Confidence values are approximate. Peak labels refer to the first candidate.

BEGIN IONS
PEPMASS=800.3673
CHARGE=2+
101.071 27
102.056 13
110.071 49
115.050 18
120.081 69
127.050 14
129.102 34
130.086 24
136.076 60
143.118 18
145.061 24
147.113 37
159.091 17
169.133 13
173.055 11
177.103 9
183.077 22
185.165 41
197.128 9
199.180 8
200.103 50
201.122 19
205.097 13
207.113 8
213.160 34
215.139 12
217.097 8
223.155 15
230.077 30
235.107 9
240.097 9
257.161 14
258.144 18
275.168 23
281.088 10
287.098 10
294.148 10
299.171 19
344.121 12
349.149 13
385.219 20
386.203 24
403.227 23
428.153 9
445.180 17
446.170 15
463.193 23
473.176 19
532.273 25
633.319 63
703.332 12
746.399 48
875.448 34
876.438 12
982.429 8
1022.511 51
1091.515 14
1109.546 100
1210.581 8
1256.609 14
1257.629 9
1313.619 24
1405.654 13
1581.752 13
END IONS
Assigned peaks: 147.113 y1; 275.168 y2; 403.227 y3; 532.273 y4; 633.319 y5; 746.399 y6; 875.448 y7; 1022.511 y8; 1109.546 y9; 1256.609 y10; 1313.619 y11; 115.050 b2; 230.077 b3; 287.098 b4; 344.121 b5; 129.102 y1-H2O; 130.086 y1-NH3; 257.161 y2-H2O; 258.144 y2-NH3; 385.219 y3-H2O; 386.203 y3-NH3; 473.176 b6-H2O; 145.061 internal-GN[Deamidated]-CO; 173.055 internal-GN[Deamidated]; 177.103 internal-GF-CO; 197.128 internal-LT-H2O; 205.097 internal-GF; 207.113 internal-FS-CO; 215.139 internal-LT; 217.097 internal-FS-H2O; 235.107 internal-FS; 349.149 internal-GGFS; 101.071 immonium Q; 102.056 immonium E; 120.081 immonium F
Candidates, best first:
1. GGN[Deamidated]GGFSFELTEQQK [secure, 98%]
Modified residues: deamidation on N3; Calculated monoisotopic mass: 1598.7213 Da; Precursor mass error: -0.8 ppm; Backbone bonds with an ion: 13 of 14; Protein: Medium-chain specific acyl-CoA dehydrogenase, mitochondrial (acadm, A2CG95); Protein positions: 37-51; Species: Danio rerio; Neutral mass: 1598.720 Da; Stretches of unproven order: none

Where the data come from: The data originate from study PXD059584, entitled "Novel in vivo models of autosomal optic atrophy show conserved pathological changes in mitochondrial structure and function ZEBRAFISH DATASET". In terms of species, the sample is from Danio rerio. Protein cleavage by trypsin. Data acquired on Q Exactive. These are deconvoluted peaks, so an ion of higher charge, the precursor included, can appear at its 1+ m/z.